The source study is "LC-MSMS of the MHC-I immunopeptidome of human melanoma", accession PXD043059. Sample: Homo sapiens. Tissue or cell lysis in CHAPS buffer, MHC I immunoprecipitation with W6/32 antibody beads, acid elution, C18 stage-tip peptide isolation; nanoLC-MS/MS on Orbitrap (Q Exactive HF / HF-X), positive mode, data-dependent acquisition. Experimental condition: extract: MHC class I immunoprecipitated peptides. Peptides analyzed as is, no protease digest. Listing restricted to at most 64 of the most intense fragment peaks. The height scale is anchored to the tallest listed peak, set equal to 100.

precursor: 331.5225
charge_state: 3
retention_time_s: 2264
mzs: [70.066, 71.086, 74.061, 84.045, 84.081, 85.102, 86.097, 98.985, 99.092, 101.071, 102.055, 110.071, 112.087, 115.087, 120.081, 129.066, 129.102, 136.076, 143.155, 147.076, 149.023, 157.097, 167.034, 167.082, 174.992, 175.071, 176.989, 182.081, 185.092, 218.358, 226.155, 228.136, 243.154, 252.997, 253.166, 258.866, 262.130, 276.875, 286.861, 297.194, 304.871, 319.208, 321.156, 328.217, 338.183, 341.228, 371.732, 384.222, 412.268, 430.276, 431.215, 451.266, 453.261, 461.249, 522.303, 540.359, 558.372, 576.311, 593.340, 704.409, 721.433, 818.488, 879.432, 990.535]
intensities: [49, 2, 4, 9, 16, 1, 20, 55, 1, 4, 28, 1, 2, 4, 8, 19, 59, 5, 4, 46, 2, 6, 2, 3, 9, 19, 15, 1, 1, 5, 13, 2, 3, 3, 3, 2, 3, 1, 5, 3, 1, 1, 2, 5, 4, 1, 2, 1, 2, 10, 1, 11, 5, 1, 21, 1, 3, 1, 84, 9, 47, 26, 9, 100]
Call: SSPKAALRY - near certain
Molecular formula: C44H73N13O13
Theoretical neutral mass: 991.5451 Da
Explained intensity: 51%
Protein's organism: Homo sapiens
Matched peaks: 70.066 is immonium P; 84.081 is immonium K-NH3; 86.097 is immonium L/I; 112.087 is immonium R-NH3; 136.076 is immonium Y; 147.076 is a2; 157.097 is int(SP-CO); 167.082 is int(SP-H2O); 175.071 is b2; 182.081 is y1; 185.092 is int(SP); 226.155 is int(PK); 297.194 is int(PKA); 321.156 is y2-NH3; 338.183 is y2; 341.228 is int(ALR); 384.222 is int(SPKA); 412.268 is int(AALR); 451.266 is y3; 453.261 is y8++; 522.303 is y4; 576.311 is y5-NH3; 593.340 is y5; 704.409 is y6-NH3; 721.433 is y6; 818.488 is y7